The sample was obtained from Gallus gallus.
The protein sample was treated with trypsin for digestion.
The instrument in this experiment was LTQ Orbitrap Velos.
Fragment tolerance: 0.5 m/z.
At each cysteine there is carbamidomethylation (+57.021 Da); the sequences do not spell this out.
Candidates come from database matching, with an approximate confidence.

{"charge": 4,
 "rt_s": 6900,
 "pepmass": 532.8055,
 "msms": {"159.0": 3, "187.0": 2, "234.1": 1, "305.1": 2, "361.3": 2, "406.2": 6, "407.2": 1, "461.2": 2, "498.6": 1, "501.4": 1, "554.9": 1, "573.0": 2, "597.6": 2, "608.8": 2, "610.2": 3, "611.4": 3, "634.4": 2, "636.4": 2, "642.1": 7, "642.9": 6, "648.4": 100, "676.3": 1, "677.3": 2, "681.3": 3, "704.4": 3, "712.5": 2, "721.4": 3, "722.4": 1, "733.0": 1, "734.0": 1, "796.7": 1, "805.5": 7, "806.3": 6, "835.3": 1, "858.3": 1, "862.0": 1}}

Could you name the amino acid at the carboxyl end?
Lysine (K)

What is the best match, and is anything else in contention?
SVNIHLLFKELLSDITASK (99%)

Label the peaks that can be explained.
159.0 = a2, 187.0 = b2, 406.2 = y4, 407.2 = y4 M+1, 610.2 = y16+++, 634.4 = y6, 636.4 = a6, 648.4 = b11++ or y17+++, 681.3 = y18+++, 721.4 = y7, 722.4 = y7 M+1, 805.5 = b14++

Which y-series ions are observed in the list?
y4, y6, y7, y16 and y18.